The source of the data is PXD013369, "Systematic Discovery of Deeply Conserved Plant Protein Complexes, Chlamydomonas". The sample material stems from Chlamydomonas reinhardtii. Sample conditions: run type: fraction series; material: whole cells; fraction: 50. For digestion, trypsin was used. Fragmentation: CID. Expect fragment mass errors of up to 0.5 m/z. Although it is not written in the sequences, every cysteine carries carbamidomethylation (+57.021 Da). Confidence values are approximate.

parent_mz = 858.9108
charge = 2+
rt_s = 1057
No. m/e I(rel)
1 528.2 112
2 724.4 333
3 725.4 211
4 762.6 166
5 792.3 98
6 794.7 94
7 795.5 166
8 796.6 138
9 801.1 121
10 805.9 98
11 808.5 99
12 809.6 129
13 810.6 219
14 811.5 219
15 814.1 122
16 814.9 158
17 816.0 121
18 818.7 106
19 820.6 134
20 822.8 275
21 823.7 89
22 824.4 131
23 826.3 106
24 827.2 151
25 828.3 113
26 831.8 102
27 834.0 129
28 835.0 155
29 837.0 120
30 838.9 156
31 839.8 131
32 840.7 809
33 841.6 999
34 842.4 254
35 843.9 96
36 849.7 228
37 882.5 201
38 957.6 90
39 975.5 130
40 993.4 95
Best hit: ASAGTDSSSASAPVAGQPR
Assignment confidence: good
Molecular formula: C68H113N23O29
Theoretical neutral mass: 1715.8075 Da
Precursor error: -0.2 ppm
From protein: CID domain-containing protein (CHLRE_03g171000v5, A0A2K3DX31)
Residues: 486-504
Protein's organism: Chlamydomonas reinhardtii
Order taken from the database: A1-A10, P13-V14, A15-R19
Annotated peaks: 528.2 y5; 724.4 y7; 795.5 y8; 882.5 y9; 993.4 b12